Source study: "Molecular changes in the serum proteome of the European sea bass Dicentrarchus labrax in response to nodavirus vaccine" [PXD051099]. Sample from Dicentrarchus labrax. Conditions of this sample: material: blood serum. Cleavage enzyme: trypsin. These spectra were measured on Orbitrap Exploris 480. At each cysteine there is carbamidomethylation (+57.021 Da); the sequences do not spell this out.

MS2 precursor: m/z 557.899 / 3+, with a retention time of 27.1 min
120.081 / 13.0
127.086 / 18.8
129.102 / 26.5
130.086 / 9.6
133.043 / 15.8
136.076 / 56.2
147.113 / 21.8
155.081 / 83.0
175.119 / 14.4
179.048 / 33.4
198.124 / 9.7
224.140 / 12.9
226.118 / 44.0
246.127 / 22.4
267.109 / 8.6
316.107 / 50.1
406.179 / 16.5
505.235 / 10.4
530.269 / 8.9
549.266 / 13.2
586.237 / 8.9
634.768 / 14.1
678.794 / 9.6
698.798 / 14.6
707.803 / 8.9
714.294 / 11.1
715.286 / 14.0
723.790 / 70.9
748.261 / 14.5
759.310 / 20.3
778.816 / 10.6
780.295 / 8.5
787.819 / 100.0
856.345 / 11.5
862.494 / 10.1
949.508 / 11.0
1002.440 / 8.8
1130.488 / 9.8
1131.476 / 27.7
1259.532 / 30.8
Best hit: PGAPCRGDISSEEHC [99%]
PTMs: only the fixed ones | Formula: C65H102N22O26S2 | Calculated monoisotopic mass: 1670.6777 Da | Matched intensity: 57% | Backbone bonds with an ion: 7 of 14 | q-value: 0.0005 | Source protein: Complement component C9 (A0A8C4F532) | Observed mass: 1670.675 Da
Peaks accounted for:
120.081 / 13.0 [unassigned]
127.086 / 18.8 [a2]
129.102 / 26.5 [unassigned]
130.086 / 9.6 [unassigned]
133.043 / 15.8 [immonium C(cam)]
136.076 / 56.2 [unassigned]
147.113 / 21.8 [unassigned]
155.081 / 83.0 [b2]
175.119 / 14.4 [unassigned]
179.048 / 33.4 [y1]
198.124 / 9.7 [a3]
224.140 / 12.9 [unassigned]
226.118 / 44.0 [b3]
246.127 / 22.4 [unassigned]
267.109 / 8.6 [int EH]
316.107 / 50.1 [y2]
406.179 / 16.5 [b8++]
505.235 / 10.4 [unassigned]
530.269 / 8.9 [unassigned]
549.266 / 13.2 [unassigned]
586.237 / 8.9 [int PCRGD]
634.768 / 14.1 [unassigned]
678.794 / 9.6 [b13++]
698.798 / 14.6 [unassigned]
707.803 / 8.9 [unassigned]
714.294 / 11.1 [unassigned]
715.286 / 14.0 [unassigned]
723.790 / 70.9 [y12++]
748.261 / 14.5 [y6]
759.310 / 20.3 [y13++]
778.816 / 10.6 [y14-H2O++]
780.295 / 8.5 [unassigned]
787.819 / 100.0 [y14++]
856.345 / 11.5 [unassigned]
862.494 / 10.1 [unassigned]
949.508 / 11.0 [unassigned]
1002.440 / 8.8 [unassigned]
1130.488 / 9.8 [unassigned]
1131.476 / 27.7 [unassigned]
1259.532 / 30.8 [unassigned]